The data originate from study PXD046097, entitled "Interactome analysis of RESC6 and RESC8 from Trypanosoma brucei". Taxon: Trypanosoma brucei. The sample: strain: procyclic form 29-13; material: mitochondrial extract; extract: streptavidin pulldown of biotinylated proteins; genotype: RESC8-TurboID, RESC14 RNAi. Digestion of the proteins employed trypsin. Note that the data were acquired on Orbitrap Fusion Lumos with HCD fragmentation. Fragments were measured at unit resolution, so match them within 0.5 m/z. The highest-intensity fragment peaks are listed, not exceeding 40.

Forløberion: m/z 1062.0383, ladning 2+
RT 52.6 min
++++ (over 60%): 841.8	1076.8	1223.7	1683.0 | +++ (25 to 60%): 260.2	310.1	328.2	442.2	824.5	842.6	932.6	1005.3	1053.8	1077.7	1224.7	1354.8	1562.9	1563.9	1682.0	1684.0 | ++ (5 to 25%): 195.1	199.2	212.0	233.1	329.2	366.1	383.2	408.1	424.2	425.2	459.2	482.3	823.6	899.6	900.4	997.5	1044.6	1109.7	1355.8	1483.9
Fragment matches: 195.1 (b2-NH3) | 212.0 (b2) | 260.2 (y2) | 310.1 (b3-NH3) | 424.2 (b4-H2O) | 425.2 (b4-NH3) | 442.2 (b4) | 823.6 (y7) | 841.8 (y14^2) | 932.6 (b16^2) | 1005.3 (y17^2) | 1076.8 (y9) | 1077.7 (y9+i) | 1223.7 (y10) | 1224.7 (y10+i) | 1354.8 (y11) | 1355.8 (y11+i) | 1483.9 (y12) | 1682.0 (y14) | 1683.0 (y14+i)
Proposed peptide: NPDDPTEMFPRPPQQILK (very strong)
Calculated monoisotopic mass: 2122.0517 Da
Mass error: +4.9 ppm
Protein: Uncharacterized protein (TB927.1.4230, Q4GYF5)
Location: 140-157
Measured neutral mass: 2122.062 Da
Order taken from the database: P5-T6, P10-R11, P12-I16, L17-K18